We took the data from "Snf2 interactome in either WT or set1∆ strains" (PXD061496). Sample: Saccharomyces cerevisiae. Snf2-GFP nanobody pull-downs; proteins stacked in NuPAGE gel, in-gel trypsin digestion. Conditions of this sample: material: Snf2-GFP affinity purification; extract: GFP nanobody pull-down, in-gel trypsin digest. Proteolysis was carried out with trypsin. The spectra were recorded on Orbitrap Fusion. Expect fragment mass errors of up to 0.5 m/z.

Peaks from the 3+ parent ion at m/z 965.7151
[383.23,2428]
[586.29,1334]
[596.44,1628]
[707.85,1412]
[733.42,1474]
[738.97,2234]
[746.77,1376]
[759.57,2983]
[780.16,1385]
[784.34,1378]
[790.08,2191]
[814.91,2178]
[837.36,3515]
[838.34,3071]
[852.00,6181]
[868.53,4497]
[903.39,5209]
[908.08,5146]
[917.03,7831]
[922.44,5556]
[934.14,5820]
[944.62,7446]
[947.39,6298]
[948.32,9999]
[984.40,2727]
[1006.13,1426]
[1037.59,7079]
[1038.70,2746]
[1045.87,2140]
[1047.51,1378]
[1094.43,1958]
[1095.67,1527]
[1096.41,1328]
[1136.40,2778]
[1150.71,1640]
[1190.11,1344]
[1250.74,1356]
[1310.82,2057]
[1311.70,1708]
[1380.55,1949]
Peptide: M[Oxidation]KDE[Carbamidomethyl]EYDDDDDNSNVDYYNVAHR
Match confidence: 0.20
Competing matches: M[Oxidation]KDEE[Carbamidomethyl]YDDDDDNSNVDYYNVAHR - 0.20; M[Oxidation]KD[Carbamidomethyl]EEYDDDDDNSNVDYYNVAHR - 0.10
Precursor neutral mass: 2894.123 Da
Peak annotations for the leading candidate:
917.03: y(22)^3
1037.59: y(8)
922.44: y(7)
908.08: b(22)^3
759.57: y(6)
1136.40: y(9)
1038.70: y(8) isotope
984.40: b(7)
383.23: y(3)
1310.82: y(21)^2
1150.71: b(18)^2
596.44: y(5)
780.16: b(12)^2
784.34: y(13)^2
1250.74: y(10)